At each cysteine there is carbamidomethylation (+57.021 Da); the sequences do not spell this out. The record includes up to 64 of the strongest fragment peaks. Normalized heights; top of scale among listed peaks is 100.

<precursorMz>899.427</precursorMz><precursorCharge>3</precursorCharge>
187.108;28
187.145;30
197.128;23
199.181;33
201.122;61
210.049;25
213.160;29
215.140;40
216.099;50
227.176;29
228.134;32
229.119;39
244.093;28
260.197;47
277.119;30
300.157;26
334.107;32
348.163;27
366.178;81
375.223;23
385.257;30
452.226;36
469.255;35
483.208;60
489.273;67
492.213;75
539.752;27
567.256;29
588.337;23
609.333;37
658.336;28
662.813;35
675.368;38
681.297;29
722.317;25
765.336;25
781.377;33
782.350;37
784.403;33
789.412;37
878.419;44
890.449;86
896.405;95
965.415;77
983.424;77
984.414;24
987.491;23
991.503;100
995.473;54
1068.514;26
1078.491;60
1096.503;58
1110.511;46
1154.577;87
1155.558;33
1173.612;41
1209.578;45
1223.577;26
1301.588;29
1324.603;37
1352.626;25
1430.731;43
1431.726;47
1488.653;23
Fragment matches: 260.20 y2; 375.22 y3; 489.27 y4; 588.34 y5; 675.37 y6; 789.41 y7; 890.45 y8; 991.50 y9; 1154.58 y10; 1301.59 y11; 452.23 b4; 567.26 b5; 681.30 b6; 782.35 b7; 983.42 b9; 492.21 b9 2+; 1096.50 b10; 1209.58 b11; 1324.60 b12; 662.81 b12 2+; 658.34 y6-NH3; 965.42 b9-H2O; 483.21 b9-H2O 2+; 1078.49 b10-H2O; 539.75 b10-H2O 2+; 1068.51 a10; 187.11 SV internal; 199.18 LI-CO internal; 201.12 SL internal; 216.10 NT internal; 227.18 LI internal; 229.12 ID internal; 300.16 IDA internal; 334.11 DAM[+15.9949] internal; 366.18 LHD internal
First choice: NSLHDNTNSLIDAM[+15.9949]YTTNSVNDLK
Certainty: very high
Alternatives: none found
Modified residues: oxidation on M14; Chemical formula: C111H178N32O44S; Calculated monoisotopic mass: 2695.2395 Da; Share of listed intensity explained: 62%; Protein: Tetraspanin-1 (tsp-1, P34285); Residues: 127-150; Taxon: Caenorhabditis elegans; Observed mass: 2695.259 Da

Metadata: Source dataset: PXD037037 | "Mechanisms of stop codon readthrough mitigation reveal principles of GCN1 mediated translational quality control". The study covers Caenorhabditis elegans and Homo sapiens. Proteolytic enzyme: trypsin. Acquired on Q Exactive HF with HCD.